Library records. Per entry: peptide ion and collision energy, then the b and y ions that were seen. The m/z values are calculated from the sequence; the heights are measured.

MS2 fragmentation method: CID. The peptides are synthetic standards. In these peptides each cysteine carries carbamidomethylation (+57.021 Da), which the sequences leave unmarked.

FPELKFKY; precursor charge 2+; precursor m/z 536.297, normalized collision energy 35
182.081:6% y1+
245.128:8% b2+
310.176:3% y2+
374.171:6% b3+
381.713:1% b6++
414.237:3% y6++
445.760:58% b7++
457.245:5% y3+
462.763:100% y7++
487.255:4% b4+
585.340:7% y4+
615.350:6% b5+
698.424:13% y5+
762.419:5% b6+
827.466:18% y6+
890.513:10% b7+
924.519:6% y7+

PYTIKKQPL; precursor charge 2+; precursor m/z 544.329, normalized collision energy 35
229.155:46% y2+
243.158:2% y4++
261.123:15% b2+
307.205:2% y5++
357.213:5% y3+
362.171:12% b3+
414.271:15% y7++
430.255:12% b7++
475.255:6% b4+
478.782:100% b8++
485.308:13% y4+
495.803:20% y8++
603.350:5% b5+
613.403:15% y5+
726.487:18% y6+
731.445:19% b6+
827.535:46% y7+
859.504:30% b7+
956.556:4% b8+
990.598:6% y8+

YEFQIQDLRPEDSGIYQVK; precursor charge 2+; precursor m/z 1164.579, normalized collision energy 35
537.303:15% y4+
650.387:2% y5+
707.409:5% y6+
794.441:65% y7+
809.383:12% b6+
839.889:3% b14++
896.431:2% b15++
909.468:13% y8+
977.963:3% b16++
1018.526:2% y17++
1038.510:3% y9+
1041.992:7% b17++
1083.047:23% y18++
1091.526:15% b18++
1135.563:68% y10+
1193.595:100% b9+
1290.648:2% b10+
1291.664:2% y11+
1404.748:3% y12+
1419.690:18% b11+
1534.717:75% b12+
1621.749:5% b13+
1678.771:5% b14+
1791.855:18% b15+
1954.918:10% b16+

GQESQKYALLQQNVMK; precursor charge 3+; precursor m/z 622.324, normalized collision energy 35
186.087:3% b2+
278.153:16% y2+
315.130:3% b3+
374.195:8% y6++
377.222:6% y3+
402.162:1% b4+
411.193:2% b7++
430.737:16% y7++
446.712:7% b8++
487.279:10% y8++
491.265:27% y4+
503.254:32% b9++
522.797:1% y9++
530.221:6% b5+
559.796:69% b10++
604.329:25% y10++
658.315:5% b6+
668.376:3% y11++
687.854:39% b12++
732.406:5% y12++
744.876:7% b13++
747.382:75% y6+
775.922:15% y13++
794.410:53% b14++
821.379:3% b7+
840.443:47% y14++
860.466:100% y7+
892.416:11% b8+
904.472:1% y15++
973.550:8% y8+
1005.500:22% b9+
1044.587:1% y9+
1118.584:7% b10+

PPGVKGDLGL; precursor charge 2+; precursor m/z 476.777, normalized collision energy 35
189.123:7% y2+
195.113:2% b2+
252.134:1% b3+
302.207:4% y3+
326.177:3% b7++
351.203:8% b4+
382.719:20% b8++
411.229:12% b9++
417.234:2% y4+
428.250:100% y9++
536.319:3% b6+
602.351:3% y6+
651.346:13% b7+
758.441:12% y8+
764.430:12% b8+
821.452:6% b9+
855.493:31% y9+

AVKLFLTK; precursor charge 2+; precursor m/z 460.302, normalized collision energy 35
147.113:5% y1+
171.113:9% b2+
248.160:7% y2+
299.208:3% b3+
361.245:8% y3+
375.250:100% y6++
387.250:2% b7++
412.292:14% b4+
424.784:29% y7++
508.313:24% y4+
559.360:5% b5+
621.397:54% y5+
672.444:8% b6+
749.492:56% y6+
773.492:11% b7+

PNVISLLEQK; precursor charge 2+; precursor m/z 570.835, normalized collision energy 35
212.103:41% b2+
275.171:8% y2+
311.171:52% b3+
404.214:13% y3+
424.255:23% b4+
511.287:6% b5+
517.298:19% y4+
624.372:6% b6+
630.382:16% y5+
717.414:100% y6+
737.456:12% b7+
830.498:92% y7+
866.498:11% b8+
929.567:50% y8+
994.557:5% b9+
1043.609:13% y9+

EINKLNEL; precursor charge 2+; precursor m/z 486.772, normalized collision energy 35
243.134:100% b2+
261.145:53% y2+
356.703:8% b6++
357.177:44% b3+
365.708:14% y6++
375.187:72% y3+
421.224:42% b7++
422.250:28% y7++
598.356:11% b5+
616.366:31% y5+
712.399:19% b6+
730.409:69% y6+
841.441:31% b7+

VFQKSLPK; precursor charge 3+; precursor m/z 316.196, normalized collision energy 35
222.644:1% y4++
244.166:8% y2+
247.144:8% b2+
252.152:1% b4++
286.692:2% y5++
350.721:17% y6++
352.211:2% b6++
357.250:2% y3+
424.255:100% y7++
444.282:2% y4+
572.377:1% y5+

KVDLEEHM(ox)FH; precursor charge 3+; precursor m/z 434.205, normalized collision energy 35
156.077:13% y1+
294.123:17% y4++
303.145:4% y2+
343.198:8% b3+
358.645:31% y5++
423.166:52% y6++
426.217:8% b7++
450.181:10% y3+
479.708:40% y7++
499.734:8% b8++
537.221:79% y8++
573.268:13% b9++
585.324:19% b5+
586.756:100% y9++
587.240:88% y4+
714.367:4% b6+
716.282:6% y5+